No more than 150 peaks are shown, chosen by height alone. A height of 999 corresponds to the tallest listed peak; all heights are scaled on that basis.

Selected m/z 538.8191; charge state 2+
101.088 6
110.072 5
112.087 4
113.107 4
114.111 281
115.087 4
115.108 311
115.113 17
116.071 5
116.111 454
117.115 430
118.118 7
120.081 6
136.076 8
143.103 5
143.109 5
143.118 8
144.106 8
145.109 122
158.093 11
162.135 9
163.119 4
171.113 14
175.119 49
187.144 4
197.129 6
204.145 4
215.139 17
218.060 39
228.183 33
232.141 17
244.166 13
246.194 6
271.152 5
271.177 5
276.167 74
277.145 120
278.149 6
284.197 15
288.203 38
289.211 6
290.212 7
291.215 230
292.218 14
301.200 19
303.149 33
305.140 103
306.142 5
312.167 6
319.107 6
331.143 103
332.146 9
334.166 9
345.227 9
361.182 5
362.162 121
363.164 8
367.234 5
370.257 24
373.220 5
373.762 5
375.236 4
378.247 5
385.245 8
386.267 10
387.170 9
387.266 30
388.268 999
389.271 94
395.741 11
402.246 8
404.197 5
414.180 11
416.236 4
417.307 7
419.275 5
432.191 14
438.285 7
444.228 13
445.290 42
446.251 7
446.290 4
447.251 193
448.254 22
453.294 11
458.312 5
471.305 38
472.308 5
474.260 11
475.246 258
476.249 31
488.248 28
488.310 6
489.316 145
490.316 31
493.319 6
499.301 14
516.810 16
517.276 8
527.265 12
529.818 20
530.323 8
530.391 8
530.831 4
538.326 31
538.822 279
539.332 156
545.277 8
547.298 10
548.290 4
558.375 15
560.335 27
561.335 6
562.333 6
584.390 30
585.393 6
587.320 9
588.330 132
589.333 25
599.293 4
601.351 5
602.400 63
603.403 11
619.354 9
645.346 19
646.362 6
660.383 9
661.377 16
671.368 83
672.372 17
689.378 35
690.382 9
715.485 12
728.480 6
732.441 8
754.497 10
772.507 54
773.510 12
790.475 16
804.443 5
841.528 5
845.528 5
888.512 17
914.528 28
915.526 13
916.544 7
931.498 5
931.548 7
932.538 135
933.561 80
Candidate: [iTRAQ4plex]-C[Carbamidomethyl]GILTPK[iTRAQ4plex]
Conf.: secure
Close rivals: none in contention
Molecular formula: C42[13C]6H85N11[15N]2O12S
Error: -6.2 ppm
Matched intensity: 76%
Protein match: Plasma membrane calcium-transporting ATPase 4 (Atp2b4, Q6Q477)
Protein positions: 711-717
Precursor neutral mass: 1075.624 Da
Residues whose order the peaks leave open: none
Ion assignments: 114.111 = tag reporter | 115.108 = tag reporter | 115.113 = tag reporter | 116.111 = tag reporter | 117.115 = tag reporter | 118.118 = tag reporter isotope | 143.118 = int GI-CO | 145.109 = cleaved tag | 171.113 = int GI | 187.144 = int LT-CO | 197.129 = int LT-H2O | 215.139 = int LT | 277.145 = a1 | 278.149 = a1 isotope | 284.197 = int GIL | 291.215 = y1 | 292.218 = y1 isotope | 305.140 = b1 | 306.142 = b1 isotope | 334.166 = a2 | 362.162 = b2 | 363.164 = b2 isotope | 370.257 = y2-H2O | 378.247 = y6-NH3²⁺ | 385.245 = int GILT | 388.268 = y2 | 389.271 = y2 isotope | 447.251 = a3 | 448.254 = a3 isotope | 471.305 = y3-H2O | 472.308 = y3-H2O isotope | 475.246 = b3 | 476.249 = b3 isotope | 489.316 = y3 | 490.316 = y3 isotope | 529.818 = prec-H2O²⁺ | 530.323 = prec-H2O²⁺ isotope | 538.822 = prec²⁺ | 560.335 = a4 | 561.335 = a4 isotope | 584.390 = y4-H2O | 585.393 = y4-H2O isotope | 588.330 = b4 | 589.333 = b4 isotope | 602.400 = y4 | 603.403 = y4 isotope | 671.368 = b5-H2O | 672.372 = b5-H2O isotope | 689.378 = b5 | 690.382 = b5 isotope | 715.485 = y5 | 754.497 = y6-H2O | 772.507 = y6 | 773.510 = y6 isotope

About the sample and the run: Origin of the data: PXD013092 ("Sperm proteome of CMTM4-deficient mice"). Derived from Mus musculus. Sample details: material: sperm; itraq mix: Cmtm4 knockout and wild type. The proteins had been digested by trypsin. The mass spectrometer was Q Exactive.